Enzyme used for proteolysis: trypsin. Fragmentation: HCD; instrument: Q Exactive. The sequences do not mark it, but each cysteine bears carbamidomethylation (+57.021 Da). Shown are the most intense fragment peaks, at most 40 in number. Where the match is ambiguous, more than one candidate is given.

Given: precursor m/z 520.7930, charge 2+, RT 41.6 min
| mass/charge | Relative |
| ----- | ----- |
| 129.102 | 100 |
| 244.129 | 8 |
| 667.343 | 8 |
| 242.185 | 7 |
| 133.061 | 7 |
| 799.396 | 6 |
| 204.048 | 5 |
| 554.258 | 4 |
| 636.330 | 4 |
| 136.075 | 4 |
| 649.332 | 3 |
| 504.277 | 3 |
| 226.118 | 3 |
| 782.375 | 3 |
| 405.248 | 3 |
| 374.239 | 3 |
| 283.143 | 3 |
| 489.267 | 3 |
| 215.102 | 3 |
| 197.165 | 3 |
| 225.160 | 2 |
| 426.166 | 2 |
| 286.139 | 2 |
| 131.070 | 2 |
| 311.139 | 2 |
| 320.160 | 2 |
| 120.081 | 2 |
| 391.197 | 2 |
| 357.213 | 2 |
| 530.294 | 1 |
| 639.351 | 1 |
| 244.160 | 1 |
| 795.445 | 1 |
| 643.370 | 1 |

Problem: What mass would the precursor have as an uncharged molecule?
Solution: The value is 1039.571 Da, the product of (m/z − 1.00728) and 2.

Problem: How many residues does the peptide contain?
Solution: 8 residues in total.

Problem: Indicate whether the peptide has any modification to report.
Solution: Negative.

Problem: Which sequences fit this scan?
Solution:
#1 LKYFDKLN: firm

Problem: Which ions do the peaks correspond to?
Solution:
120.081: F immonium
133.061: y1
136.075: Y immonium
225.160: b2-NH3
242.185: b2
357.213: y3-NH3
374.239: y3
391.197: y6-H2O++
405.248: b3
426.166: internal YFD
489.267: y4
504.277: internal FDKL
554.258: internal KYFD
636.330: y5
639.351: a5
649.332: b5-H2O
667.343: b5
782.375: y6-NH3
795.445: b6
799.396: y6

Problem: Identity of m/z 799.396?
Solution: The ion y6 accounts for m/z 799.396: the last 6 residues (YFDKLN), charge 1+.

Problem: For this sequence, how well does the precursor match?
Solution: The deviation from the calculated m/z of 520.7924 is +1.2 ppm.